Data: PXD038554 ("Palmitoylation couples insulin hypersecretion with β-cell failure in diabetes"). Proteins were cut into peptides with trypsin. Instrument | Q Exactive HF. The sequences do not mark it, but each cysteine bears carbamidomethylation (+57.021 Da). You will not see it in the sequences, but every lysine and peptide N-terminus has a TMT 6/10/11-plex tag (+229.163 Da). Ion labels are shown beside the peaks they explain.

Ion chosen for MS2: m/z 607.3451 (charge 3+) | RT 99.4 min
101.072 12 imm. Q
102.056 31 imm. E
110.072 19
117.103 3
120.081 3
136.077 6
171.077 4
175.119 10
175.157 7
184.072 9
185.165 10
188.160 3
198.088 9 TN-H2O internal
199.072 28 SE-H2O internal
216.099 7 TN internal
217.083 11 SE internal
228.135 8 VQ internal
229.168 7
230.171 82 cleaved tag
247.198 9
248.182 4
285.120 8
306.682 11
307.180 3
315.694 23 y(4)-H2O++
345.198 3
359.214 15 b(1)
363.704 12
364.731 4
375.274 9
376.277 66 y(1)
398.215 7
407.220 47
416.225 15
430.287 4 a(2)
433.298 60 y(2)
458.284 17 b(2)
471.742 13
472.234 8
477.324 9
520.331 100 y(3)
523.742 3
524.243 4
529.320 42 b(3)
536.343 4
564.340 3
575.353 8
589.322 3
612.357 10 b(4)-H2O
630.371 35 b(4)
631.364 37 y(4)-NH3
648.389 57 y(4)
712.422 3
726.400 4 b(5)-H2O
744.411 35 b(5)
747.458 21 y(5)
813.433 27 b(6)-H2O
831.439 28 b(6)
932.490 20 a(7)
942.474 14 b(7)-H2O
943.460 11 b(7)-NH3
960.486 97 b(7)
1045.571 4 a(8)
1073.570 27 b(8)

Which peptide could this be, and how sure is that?
EVATNSELVQSGK
Chance of being right: 99%

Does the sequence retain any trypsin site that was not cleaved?
No site was missed.

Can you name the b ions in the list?
b1, b2, b3, b4, b5, b6, b7 and b8.

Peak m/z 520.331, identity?
The peak at m/z 520.331 is y(3): the last 3 residues (SGK), charge 1+.